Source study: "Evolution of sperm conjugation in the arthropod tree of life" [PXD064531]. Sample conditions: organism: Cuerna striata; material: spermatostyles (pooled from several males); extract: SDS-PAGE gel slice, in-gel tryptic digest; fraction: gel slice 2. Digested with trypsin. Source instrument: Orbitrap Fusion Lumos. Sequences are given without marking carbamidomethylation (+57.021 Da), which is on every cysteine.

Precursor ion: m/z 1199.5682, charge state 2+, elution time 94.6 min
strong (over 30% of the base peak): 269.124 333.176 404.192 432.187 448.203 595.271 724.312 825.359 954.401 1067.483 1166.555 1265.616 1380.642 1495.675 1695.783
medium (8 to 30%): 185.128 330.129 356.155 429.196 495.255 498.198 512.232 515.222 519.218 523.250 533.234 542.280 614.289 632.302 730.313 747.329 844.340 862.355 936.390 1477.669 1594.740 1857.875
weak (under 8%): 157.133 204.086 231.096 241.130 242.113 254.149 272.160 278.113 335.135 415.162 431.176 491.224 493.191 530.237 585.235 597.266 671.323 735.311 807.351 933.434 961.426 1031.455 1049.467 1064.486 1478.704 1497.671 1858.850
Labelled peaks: {"a2": 157.133, "b2": 185.128, "int. ET": 231.096, "int. SPG": 242.113, "b3-H2O": 254.149, "int. PGN": 269.124, "b3": 272.160, "int. NY": 278.113, "int. VDD": 330.129, "y3": 333.176, "int. GNY": 335.135, "int. SPGN": 356.155, "int. VDDV": 429.196, "y4-NH3": 431.176, "int. PGNY": 432.187, "y4": 448.203, "int. TEFD": 493.191, "b6-NH3": 523.250, "int. PGNYT": 533.234, "y5": 595.271, "int. PGNYTV": 632.302, "y6": 724.312, "y7-H2O": 807.351, "y7": 825.359, "y8-H2O": 936.390, "y8": 954.401, "y9-H2O": 1049.467, "y9": 1067.483, "y10": 1166.555, "y11": 1265.616, "y12": 1380.642, "y13-H2O": 1477.669, "y13": 1495.675, "y14": 1594.740, "y15": 1695.783, "y16": 1858.850}
Candidate: IASPGNYTVDDVVLETEFDGEK
Chance of being right: 0.99
Lower-ranked matches: none
Modified residues: none; Elemental formula: C105H160N24O40; Monoisotopic mass: 2397.1224 Da; Mass error: -0.2 ppm; Matched intensity: 77%; Backbone bonds with an ion: 16 of 21; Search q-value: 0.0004; Source protein: H(+)-transporting two-sector ATPase (g.32260, A0A1B6FJR4); Termini: one end was not made by the enzyme; Residues whose order the peaks leave open: I1-A2, P4-N6, G20-K22